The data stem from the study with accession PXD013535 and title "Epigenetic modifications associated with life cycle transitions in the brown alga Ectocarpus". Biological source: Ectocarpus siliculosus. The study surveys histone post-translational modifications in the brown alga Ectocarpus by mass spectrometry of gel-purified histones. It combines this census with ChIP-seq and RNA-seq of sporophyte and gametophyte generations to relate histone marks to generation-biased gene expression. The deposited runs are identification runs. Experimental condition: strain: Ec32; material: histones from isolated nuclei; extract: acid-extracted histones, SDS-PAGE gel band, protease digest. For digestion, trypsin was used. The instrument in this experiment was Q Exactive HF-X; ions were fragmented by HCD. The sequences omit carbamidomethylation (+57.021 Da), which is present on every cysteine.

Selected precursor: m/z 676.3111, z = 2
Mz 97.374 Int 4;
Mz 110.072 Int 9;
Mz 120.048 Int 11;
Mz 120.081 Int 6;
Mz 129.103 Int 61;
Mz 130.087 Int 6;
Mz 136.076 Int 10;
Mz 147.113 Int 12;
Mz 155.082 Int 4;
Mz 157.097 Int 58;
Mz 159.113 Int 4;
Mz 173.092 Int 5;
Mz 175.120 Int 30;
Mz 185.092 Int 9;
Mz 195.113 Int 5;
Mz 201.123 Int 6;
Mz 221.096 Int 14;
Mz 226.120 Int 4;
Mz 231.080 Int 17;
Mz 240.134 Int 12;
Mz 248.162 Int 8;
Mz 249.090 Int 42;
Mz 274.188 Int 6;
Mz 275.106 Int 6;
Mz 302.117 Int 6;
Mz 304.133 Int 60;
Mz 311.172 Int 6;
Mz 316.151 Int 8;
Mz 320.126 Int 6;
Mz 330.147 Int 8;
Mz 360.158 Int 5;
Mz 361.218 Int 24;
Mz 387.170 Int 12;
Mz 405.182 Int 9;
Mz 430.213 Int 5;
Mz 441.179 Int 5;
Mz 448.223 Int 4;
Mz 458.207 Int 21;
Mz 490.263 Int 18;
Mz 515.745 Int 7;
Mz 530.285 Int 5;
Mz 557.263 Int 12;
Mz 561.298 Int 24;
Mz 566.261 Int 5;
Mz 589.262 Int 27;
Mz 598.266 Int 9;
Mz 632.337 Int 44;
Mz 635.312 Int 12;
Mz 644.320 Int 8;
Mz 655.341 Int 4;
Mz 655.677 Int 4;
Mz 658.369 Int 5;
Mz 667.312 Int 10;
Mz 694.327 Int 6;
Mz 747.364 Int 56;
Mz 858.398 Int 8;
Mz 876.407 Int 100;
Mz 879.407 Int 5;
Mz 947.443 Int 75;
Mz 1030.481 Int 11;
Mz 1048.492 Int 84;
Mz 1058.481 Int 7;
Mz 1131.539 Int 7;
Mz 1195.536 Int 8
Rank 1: GVM(ox)TAEDAAESVR
Estimated confidence: very strong, 99%
Chemical formula: C53H90N16O23S | Theoretical neutral mass: 1350.6085 Da | Precursor mass error: -0.7 ppm | Precursor neutral mass: 1350.608 Da
Fragment annotation: a2 129.10; int. TA-H2O 155.08; b2 157.10; int. TA 173.09; y1 175.12; int. M(ox)T-CO 221.10; int. M(ox)T-H2O 231.08; b3-CH4SO 240.13; int. M(ox)T 249.09; y2 274.19; int. M(ox)TA-H2O 302.12; b3 304.13; int. ESV 316.15; int. M(ox)TA 320.13; y3 361.22; b4-H2O 387.17; b4 405.18; b5-H2O 458.21; y4 490.26; y10-H2O(2+) 515.75; y5 561.30; y11-H2O(2+) 589.26; y11(2+) 598.27; y6 632.34; precursor-H2O(2+) 667.31; y7 747.36; y8-H2O 858.40; y8 876.41; y9 947.44; y10-H2O 1030.48; y10 1048.49; y11 1195.54